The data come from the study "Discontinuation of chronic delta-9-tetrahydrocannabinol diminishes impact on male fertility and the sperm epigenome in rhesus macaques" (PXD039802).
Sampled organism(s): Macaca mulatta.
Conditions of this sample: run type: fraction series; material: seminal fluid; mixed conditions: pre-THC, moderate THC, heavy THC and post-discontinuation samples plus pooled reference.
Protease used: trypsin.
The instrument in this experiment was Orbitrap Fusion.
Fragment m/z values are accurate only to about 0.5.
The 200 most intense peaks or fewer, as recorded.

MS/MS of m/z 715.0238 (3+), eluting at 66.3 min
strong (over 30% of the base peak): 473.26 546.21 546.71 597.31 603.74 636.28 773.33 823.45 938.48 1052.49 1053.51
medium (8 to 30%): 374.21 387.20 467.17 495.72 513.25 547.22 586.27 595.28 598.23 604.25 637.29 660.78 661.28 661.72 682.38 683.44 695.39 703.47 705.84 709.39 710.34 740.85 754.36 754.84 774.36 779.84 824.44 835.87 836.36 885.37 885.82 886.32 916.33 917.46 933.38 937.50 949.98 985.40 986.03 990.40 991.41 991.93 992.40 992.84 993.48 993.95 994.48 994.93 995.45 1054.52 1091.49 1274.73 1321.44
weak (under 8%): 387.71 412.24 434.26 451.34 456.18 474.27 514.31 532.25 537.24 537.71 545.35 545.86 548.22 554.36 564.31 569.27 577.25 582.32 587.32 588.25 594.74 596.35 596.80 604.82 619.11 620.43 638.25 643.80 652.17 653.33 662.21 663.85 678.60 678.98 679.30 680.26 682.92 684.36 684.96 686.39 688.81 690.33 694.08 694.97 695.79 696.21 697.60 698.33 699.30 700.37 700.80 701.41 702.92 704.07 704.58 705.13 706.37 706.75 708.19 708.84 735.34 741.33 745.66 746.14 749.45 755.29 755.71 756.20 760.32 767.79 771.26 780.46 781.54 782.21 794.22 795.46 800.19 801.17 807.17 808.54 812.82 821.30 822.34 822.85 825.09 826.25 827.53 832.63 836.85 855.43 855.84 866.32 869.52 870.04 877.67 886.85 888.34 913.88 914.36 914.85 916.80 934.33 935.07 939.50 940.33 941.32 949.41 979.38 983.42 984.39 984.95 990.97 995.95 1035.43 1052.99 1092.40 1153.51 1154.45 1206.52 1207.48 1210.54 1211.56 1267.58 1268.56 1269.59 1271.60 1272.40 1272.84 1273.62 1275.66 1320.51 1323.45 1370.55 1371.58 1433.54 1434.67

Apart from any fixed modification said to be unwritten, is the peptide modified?
Yes, the peptide is modified: a TMTpro tag on the N-terminus and carbamidomethylation on C9.

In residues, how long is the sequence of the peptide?
Residues: 16.

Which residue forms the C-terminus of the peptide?
R (arginine).

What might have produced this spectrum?
(+304.21)-EYILNDTGC(+57.02)HYVGAAR
Posterior probability: 99%
Also possible: none found

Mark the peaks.
y4 at 374.21, y7²⁺ at 387.20, b1 at 434.26, y8²⁺ at 467.17, y5 at 473.26, y5 13C at 474.27, y9²⁺ at 495.72, y10²⁺ at 546.21, a2 at 569.27, b2 at 597.31, b2 13C at 598.23, y11²⁺ at 603.74, y6 at 636.28, y6 13C at 637.29, y12²⁺ at 661.28, a3 at 682.38, b10²⁺ at 754.84, y7 at 773.33, y7 13C at 774.36, b4 at 823.45, b4 13C at 824.44, b11²⁺ at 836.36, b12²⁺ at 885.37, y8-NH3 at 916.33, y8 at 933.38, y8 13C at 934.33, b5 at 937.50, b15²⁺ at 985.40, y9 at 990.40, b6 at 1052.49, y10 at 1091.49, y10 13C at 1092.40, b7 at 1153.51, b7 13C at 1154.45, y11 at 1206.52, y11 13C at 1207.48, b8 at 1210.54, y12 at 1320.51, b9 at 1370.55

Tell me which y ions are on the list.
y4, y5, y6, y7, y8, y9, y10, y11 and y12.

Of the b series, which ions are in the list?
b1, b2, b4, b5, b6, b7, b8, b9, b10, b11, b12 and b15.